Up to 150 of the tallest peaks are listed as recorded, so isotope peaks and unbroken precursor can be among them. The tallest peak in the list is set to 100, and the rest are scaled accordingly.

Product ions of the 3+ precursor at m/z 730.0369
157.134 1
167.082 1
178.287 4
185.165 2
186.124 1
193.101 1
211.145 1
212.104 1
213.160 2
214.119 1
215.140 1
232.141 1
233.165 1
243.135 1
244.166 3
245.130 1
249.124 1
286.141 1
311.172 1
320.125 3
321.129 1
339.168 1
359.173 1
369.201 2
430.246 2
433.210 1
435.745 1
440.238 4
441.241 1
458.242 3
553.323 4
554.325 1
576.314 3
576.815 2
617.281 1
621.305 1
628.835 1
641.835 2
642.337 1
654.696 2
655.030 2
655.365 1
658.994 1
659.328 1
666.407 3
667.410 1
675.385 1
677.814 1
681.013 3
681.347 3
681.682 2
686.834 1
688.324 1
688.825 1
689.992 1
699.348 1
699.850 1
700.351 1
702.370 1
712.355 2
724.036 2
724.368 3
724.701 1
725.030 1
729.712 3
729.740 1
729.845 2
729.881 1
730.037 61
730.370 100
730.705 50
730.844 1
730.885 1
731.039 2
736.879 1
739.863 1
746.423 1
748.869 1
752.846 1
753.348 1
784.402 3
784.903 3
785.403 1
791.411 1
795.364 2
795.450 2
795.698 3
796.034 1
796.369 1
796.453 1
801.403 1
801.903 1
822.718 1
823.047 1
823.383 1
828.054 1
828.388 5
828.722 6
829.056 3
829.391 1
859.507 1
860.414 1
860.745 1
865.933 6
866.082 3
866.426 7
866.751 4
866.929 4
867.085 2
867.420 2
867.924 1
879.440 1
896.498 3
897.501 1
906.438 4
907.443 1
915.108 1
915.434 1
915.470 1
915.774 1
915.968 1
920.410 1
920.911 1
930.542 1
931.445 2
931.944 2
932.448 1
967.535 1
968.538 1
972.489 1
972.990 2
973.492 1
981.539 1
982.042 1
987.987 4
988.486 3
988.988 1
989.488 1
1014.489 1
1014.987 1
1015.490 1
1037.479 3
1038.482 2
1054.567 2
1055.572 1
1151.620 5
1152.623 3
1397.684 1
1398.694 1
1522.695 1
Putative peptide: FPNVYGIDMPSATELIAHGR, 0.98
Modified residues: none; Monoisotopic mass: 2187.0783 Da; Bond coverage: 17 of 19; Source protein: Amidophosphoribosyltransferase (purF, P0AG16); Protein positions: 402-421; Measured neutral mass: 2187.089 Da; Residues the ladder does not order: G6-I7, G19-R20
Explained peaks:
internal-NV-CO 186.124
internal-PN 212.104
internal-NV 214.119
internal-EL-CO 215.140
y2 232.141
internal-EL 243.135
b2 245.130
internal-GID 286.141
internal-PNV 311.172
b3 359.173
y3 369.201
a4 430.246
y4 440.238
y4 M+1 441.241
b4 458.242
y5 553.323
y5 M+1 554.325
y11++ 576.314
y11++ M+1 576.815
b5 621.305
y12++ 641.835
y12++ M+1 642.337
y6 666.407
y6 M+1 667.410
y19+++ 681.013
y19+++ M+1 681.347
y19+++ M+2 681.682
y13++ 699.348
y13++ M+1 699.850
y13++ M+2 700.351
p-H2O+++ 724.036
p-H2O+++ M+1 724.368
p-H2O+++ M+2 724.701
p-H2O+++ M+3 725.030
p+++ 730.037
p+++ M+1 730.370
p+++ M+2 730.705
p+++ M+3 731.039
y15++ 784.402
y15++ M+1 784.903
y15++ M+2 785.403
b7 791.411
y7 795.450
y16++ 865.933
y8 896.498
y8 M+1 897.501
b8 906.438
b8 M+1 907.443
y17++ 915.470
y17++ M+1 915.968
y9 967.535
y9 M+1 968.538
y18++ 972.489
y18++ M+1 972.990
y18++ M+2 973.492
b9 1037.479
b9 M+1 1038.482
y10 1054.567
y10 M+1 1055.572
y11 1151.620
y11 M+1 1152.623
y13 1397.684
y13 M+1 1398.694
b14 1522.695

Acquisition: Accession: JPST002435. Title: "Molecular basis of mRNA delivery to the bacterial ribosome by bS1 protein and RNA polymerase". Organism(s): Escherichia coli. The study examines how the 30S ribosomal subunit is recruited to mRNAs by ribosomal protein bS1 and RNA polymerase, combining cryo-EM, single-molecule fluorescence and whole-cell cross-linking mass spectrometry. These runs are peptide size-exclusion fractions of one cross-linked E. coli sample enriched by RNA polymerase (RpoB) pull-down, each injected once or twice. Recorded for this sample: fraction: peptide SEC fraction 8. Digestion: trypsin. Acquisition: HCD on Orbitrap Fusion Lumos.